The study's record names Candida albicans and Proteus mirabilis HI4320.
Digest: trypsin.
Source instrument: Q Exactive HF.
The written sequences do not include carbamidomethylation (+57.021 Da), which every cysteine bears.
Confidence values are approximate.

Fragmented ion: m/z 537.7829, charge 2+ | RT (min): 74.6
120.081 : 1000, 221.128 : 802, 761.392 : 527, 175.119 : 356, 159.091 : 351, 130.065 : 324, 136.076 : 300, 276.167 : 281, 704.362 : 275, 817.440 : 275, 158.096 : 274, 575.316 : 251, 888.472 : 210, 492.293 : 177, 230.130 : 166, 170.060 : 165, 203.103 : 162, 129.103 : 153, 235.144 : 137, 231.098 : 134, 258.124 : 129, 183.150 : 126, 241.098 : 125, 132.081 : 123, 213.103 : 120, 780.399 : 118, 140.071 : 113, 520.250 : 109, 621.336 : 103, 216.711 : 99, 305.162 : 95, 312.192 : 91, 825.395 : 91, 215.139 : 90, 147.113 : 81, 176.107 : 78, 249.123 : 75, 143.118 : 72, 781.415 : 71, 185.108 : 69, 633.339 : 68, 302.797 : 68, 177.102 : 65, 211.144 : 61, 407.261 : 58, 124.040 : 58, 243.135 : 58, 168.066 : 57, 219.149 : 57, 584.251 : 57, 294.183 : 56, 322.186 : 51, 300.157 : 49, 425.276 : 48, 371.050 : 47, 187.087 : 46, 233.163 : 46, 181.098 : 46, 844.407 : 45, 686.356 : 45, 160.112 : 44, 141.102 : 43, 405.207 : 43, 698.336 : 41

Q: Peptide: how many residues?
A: Residue count: 9.

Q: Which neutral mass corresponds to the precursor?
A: In daltons, 1073.551, from (m/z − 1.00728) × 2.

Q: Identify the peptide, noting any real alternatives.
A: WALEGIETR [confident]

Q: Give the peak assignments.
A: immonium W = 159.09 | y1 = 175.12 | a2 = 230.13 | b2 = 258.12 | y2 = 276.17 | int LEG = 300.16 | y3 = 405.21 | y5 = 575.32 | y6 = 704.36 | y7 = 817.44 | y8 = 888.47